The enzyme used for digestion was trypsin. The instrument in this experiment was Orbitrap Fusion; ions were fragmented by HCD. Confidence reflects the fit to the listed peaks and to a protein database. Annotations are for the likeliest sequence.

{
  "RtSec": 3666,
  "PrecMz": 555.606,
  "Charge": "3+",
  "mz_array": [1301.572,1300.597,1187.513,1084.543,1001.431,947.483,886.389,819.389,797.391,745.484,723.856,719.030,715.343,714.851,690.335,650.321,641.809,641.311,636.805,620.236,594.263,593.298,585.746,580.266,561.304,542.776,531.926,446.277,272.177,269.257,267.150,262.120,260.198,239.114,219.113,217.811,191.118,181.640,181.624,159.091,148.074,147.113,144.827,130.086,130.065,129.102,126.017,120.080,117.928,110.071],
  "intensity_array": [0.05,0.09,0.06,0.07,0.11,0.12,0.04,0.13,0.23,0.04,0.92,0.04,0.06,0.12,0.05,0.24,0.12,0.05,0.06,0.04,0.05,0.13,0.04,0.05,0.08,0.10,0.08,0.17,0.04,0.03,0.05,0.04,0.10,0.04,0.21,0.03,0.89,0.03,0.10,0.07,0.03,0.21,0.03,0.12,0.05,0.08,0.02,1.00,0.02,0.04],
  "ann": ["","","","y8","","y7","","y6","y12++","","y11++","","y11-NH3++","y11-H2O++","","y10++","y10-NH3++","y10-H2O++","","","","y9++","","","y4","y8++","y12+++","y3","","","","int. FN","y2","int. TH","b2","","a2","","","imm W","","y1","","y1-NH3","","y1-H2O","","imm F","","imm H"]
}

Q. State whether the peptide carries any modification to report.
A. None.

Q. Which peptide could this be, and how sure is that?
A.
1. AFFNTHKEEDWLK - high, 99%